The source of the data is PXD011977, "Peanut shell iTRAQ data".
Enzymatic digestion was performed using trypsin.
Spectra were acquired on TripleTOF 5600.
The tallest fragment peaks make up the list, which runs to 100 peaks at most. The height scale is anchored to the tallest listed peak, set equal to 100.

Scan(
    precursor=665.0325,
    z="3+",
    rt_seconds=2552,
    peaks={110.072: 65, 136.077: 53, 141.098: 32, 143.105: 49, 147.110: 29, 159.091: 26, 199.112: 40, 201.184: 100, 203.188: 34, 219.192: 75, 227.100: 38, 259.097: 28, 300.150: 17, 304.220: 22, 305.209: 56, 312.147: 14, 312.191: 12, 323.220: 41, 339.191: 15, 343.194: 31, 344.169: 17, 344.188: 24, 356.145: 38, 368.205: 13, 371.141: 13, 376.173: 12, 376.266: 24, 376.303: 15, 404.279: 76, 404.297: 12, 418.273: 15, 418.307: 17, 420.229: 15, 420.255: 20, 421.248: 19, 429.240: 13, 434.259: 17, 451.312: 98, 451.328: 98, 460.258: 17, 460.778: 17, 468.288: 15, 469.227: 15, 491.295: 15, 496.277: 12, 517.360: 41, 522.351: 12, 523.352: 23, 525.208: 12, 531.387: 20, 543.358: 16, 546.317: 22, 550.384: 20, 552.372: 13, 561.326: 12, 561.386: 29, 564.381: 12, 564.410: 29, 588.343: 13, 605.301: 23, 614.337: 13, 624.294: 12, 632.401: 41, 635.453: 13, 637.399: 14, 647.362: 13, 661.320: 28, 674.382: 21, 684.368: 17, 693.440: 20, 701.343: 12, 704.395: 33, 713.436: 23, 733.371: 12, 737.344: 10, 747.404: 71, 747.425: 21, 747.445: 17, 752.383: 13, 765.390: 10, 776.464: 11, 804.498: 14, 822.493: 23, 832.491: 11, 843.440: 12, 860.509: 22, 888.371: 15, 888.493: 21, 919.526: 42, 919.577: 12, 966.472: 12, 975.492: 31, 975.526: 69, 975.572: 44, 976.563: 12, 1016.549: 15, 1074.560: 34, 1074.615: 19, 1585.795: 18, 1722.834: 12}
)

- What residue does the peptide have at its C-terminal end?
  Lysine [K].

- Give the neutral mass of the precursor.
  With 1.00728 as the proton mass, (m/z − 1.00728) × 3 = 1992.076 Da.

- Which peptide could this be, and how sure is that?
  (itraq8)-VLDDIDVPEELK(itraq8)
Match confidence: high, 99%

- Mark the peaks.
  404.279 -> b1 | 451.312 -> y1 | 517.360 -> b2 | 564.410 -> y2 | 632.401 -> b3 | 693.440 -> y3 | 747.425 -> b4 | 822.493 -> y4 | 860.509 -> b5 | 919.526 -> y5 | 975.526 -> b6 | 1074.615 -> b7

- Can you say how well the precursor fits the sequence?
  Expected m/z 665.0486; deviation -24.2 ppm.

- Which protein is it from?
  Nucleotidyltransferase (Ahy_B09g099898, A0A444XV17), residues 352 to 363 (shared; other genes: 1).

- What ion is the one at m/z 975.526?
  m/z 975.526 is identified as b6, representing the first 6 residues (VLDDID), charge 1+.